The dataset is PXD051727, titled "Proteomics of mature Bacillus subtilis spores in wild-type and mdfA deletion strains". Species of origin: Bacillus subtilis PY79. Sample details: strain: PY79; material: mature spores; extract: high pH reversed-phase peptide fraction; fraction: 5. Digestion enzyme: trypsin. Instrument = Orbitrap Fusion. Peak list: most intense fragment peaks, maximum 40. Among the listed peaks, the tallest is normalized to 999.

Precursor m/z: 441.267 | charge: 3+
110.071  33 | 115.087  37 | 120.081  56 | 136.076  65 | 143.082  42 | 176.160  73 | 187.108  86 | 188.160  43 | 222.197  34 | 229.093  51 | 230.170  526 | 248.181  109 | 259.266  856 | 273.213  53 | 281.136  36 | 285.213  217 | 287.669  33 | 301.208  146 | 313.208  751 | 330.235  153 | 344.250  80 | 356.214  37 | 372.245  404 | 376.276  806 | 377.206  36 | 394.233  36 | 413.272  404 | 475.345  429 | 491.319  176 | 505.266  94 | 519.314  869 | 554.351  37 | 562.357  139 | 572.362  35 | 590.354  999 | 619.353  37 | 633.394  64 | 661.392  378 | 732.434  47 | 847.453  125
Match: [+229.1629]-AAFAAADVK[+229.1629], probability 99%
Modified residues: a TMT 6/10/11-plex tag on the N-terminus and a TMT 6/10/11-plex tag on K9
Calculated mass: 1320.7807 Da
Backbone bonds with an ion: 7 of 8
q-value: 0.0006
Species: Bacillus subtilis
Identified fragments: y1 (376.276) | y2 (475.345) | b1 (301.208) | b2 (372.245) | b3 (519.314) | b4 (590.354) | b5 (661.392) | b7 (847.453) | y3-H2O (572.362) | a1 (273.213) | a2 (344.250) | a3 (491.319) | a4 (562.357) | a5 (633.394) | internal AA-CO (115.087) | internal AA (143.082) | immonium F (120.081) | tag ion (230.170)